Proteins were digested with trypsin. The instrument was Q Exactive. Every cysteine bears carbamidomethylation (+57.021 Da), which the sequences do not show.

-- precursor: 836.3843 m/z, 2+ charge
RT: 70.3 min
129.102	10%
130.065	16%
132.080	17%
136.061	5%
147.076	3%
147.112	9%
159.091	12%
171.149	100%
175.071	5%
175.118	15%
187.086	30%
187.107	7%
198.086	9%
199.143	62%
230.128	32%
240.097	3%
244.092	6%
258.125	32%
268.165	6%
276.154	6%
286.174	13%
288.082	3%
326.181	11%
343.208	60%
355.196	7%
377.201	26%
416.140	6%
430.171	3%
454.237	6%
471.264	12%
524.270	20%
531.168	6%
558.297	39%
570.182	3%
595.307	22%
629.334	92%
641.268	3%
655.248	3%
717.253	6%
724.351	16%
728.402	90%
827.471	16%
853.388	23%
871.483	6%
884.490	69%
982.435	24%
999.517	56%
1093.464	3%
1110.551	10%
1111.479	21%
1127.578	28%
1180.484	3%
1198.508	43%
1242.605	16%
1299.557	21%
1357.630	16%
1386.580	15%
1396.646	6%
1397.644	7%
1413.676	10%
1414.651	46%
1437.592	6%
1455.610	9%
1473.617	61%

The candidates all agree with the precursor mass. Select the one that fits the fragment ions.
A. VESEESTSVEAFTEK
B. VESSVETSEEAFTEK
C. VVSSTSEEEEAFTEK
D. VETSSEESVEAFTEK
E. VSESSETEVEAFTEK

Option: C; peptide: VVSSTSEEEEAFTEK. b and y ions matched: 6 for A, 7 for B, 15 for C, 6 for D and 7 for E.

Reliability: near certain
Annotation: 147.112 [y_1], 276.154 [y_2], 377.201 [y_3], 524.270 [y_4], 595.307 [y_5], 724.351 [y_6], 853.388 [y_7], 982.435 [y_8], 1111.479 [y_9], 1198.508 [y_10], 1299.557 [y_11], 1386.580 [y_12], 1473.617 [y_13], 199.143 [b_2], 286.174 [b_3], 129.102 [y_1-H2O], 1093.464 [y_9-H2O], 1180.484 [y_10-H2O], 641.268 [y_11-H2O 2+], 1455.610 [y_13-H2O], 268.165 [b_3-H2O], 355.196 [b_4-H2O], 171.149 [a_2]